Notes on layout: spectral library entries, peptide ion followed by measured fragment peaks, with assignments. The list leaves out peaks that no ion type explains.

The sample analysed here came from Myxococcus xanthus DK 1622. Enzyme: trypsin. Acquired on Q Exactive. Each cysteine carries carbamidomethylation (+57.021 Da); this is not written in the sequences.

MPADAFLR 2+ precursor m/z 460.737
70.066 -- 0.917 [imm. P]
86.097 -- 1.000 [imm. L/I]
104.053 -- 0.692 [imm. M]
112.087 -- 0.077 [imm. R-NH3]
120.081 -- 0.280 [imm. F]
141.102 -- 0.188 [internal PA-CO]
158.092 -- 0.085 [y1-NH3]
169.097 -- 0.137 [internal PA]
175.119 -- 0.481 [y1]
201.105 -- 0.047 [a2]
284.124 -- 0.059 [internal PAD]
288.202 -- 0.039 [y2]
395.216 -- 0.344 [y7^2]
506.308 -- 0.122 [y4]
621.336 -- 0.193 [y5]
692.374 -- 0.272 [y6]
789.427 -- 0.216 [y7]
Assignment confidence: 0.99

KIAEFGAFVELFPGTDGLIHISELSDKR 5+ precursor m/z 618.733
215.139 -- 0.155 [internal EL-CO]
219.149 -- 0.094 [internal FV-CO]
223.156 -- 0.031 [internal IH-CO]
229.118 -- 0.185 [internal VE]
243.134 -- 0.201 [internal EL]
247.144 -- 0.065 [internal FV]
251.150 -- 0.066 [internal IH]
256.130 -- 0.031 [internal PGT]
303.214 -- 1.000 [y2]
342.202 -- 0.089 [internal VEL]
371.155 -- 0.174 [internal PGTD]
442.267 -- 0.066 [b4]
474.261 -- 0.066 [y8^2]
505.274 -- 0.130 [y4]
541.261 -- 0.106 [internal PGTDGL]
542.787 -- 0.165 [y9^2]
546.789 -- 0.067 [b10^2]
579.975 -- 0.733 [y16^3]
599.330 -- 0.070 [y10^2]
628.998 -- 0.146 [y17^3]
646.356 -- 0.092 [b6]
684.383 -- 0.188 [y12^2]
717.393 -- 0.459 [b7]
741.898 -- 0.138 [y13^2]
747.397 -- 0.100 [y6]
792.418 -- 0.233 [y14^2]
820.935 -- 0.401 [y15^2]
834.432 -- 0.523 [y7]
864.460 -- 0.604 [b8]
869.459 -- 0.616 [y16^2]
947.516 -- 0.272 [y8]
963.532 -- 0.165 [b9]
1084.569 -- 0.165 [y9]
1092.573 -- 0.430 [b10]
1205.657 -- 0.187 [b11]
1352.727 -- 0.039 [b12]
Assignment confidence: 0.99